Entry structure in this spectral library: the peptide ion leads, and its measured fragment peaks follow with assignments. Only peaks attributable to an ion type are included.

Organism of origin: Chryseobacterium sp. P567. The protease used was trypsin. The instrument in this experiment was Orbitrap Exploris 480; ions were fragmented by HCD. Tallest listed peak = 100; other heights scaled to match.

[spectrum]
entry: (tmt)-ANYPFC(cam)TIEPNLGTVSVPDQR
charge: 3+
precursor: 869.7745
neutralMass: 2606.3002
      M/Z         I       ion
=============================
  120.081         9 immonium F
  133.043        15 immonium C(cam)
  136.076        24 immonium Y
  175.119        15        y1
  212.103        50   int(PN)
  227.103         7   int(EP)
  230.170        41 cleaved tag
  303.177       100        y2
  325.187        18  int(PNL)
  415.250        21        b2
  498.229        13     y4-17
  515.257        53        y4
  550.319        19        a3
  578.314        90        b3
  614.326         8        y5
  701.357        33        y6
  800.426        19        y7
  822.433        39        b5
  901.471        14        y8
  958.494        46        y9
  982.462        19        b6
 1065.500        21     b7-18
 1071.583        12       y10
 1083.513        30        b7
 1168.604         8    y11-17
 1196.598        19        b8
 1264.673         7    y12-18
 1282.673        48       y12
 1325.640        44        b9
 1411.723         9       y13
Estimated confidence: high, 99%

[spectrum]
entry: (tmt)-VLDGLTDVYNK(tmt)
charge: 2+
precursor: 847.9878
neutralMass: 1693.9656
      M/Z         I       ion
=============================
  136.076        17 immonium Y
  230.170       100 cleaved tag
  301.244        23        a1
  329.239        35        b1
  376.276        31        y1
  442.323        14        b2
  473.292         4     y2-17
  490.320        18        y2
  557.350        55        b3
  614.369        10        b4
  653.382        20        y3
  699.464         8        a5
  727.456        11        b5
  752.450        24        y4
  838.982         8 prec-18(2+)
  867.472         7        y5
  943.530        33        b7
  968.524        13        y6
 1042.599        13        b8
 1138.631        31        y8
 1205.659         5        b9
 1253.656        13        y9
 1366.743        18       y10
Estimated confidence: high, 99%

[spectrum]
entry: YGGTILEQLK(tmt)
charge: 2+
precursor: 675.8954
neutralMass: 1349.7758
      M/Z         I       ion
=============================
  136.076        49 immonium Y
  159.076         4   int(GT)
  187.144         8 int(TI-28)
  193.097         4        a2
  197.128         3 int(TI-18)
  198.087         8 int(GGT-18)
  199.181         4 int(IL-28)
  215.139         7   int(TI)
  216.098        10  int(GGT)
  221.092        20        b2
  227.175         6   int(IL)
  230.170        28 cleaved tag
  243.134         4   int(LE)
  278.114        20        b3
  329.182        10 int(GGTI)
  351.167        11        a4
  361.151        57     b4-18
  371.193         6  int(LEQ)
  376.276        77        y1
  379.161        21        b4
  464.250        16        a5
  474.234        19     b5-18
  489.360        59        y2
  492.246         6        b5
  587.319         4     b6-18
  599.408         7     y3-18
  600.392        19     y3-17
  617.419        65        y3
  728.451        17     y4-18
  729.439         5     y4-17
  746.461       100        y4
  842.518         6     y5-17
  859.544       100        y5
  972.628        18        y6
Estimated confidence: high, 99%

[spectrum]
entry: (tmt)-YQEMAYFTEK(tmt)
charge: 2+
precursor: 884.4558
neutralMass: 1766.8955
      M/Z         I       ion
=============================
  120.080         7 immonium F
  136.076        27 immonium Y
  230.170       100 cleaved tag
  365.239        15        a1
  376.276        34        y1
  393.234        26        b1
  493.297         6        a2
  505.319        13        y2
  521.292        18        b2
  606.366        18        y3
  622.340        11        a3
  650.334        29        b3
  781.374        20        b4
  824.417         4        a5
  852.411        24        b5
  875.949        10 prec-17(2+)
  916.497        12        y5
  987.542         8        y6
 1015.474        15        b6
 1016.479        17 b6 isotope
 1118.573         8        y7
 1162.540         5        b7
 1247.616         5        y8
 1248.616         8 y8 isotope
 1392.632         4        b9
Estimated confidence: high, 99%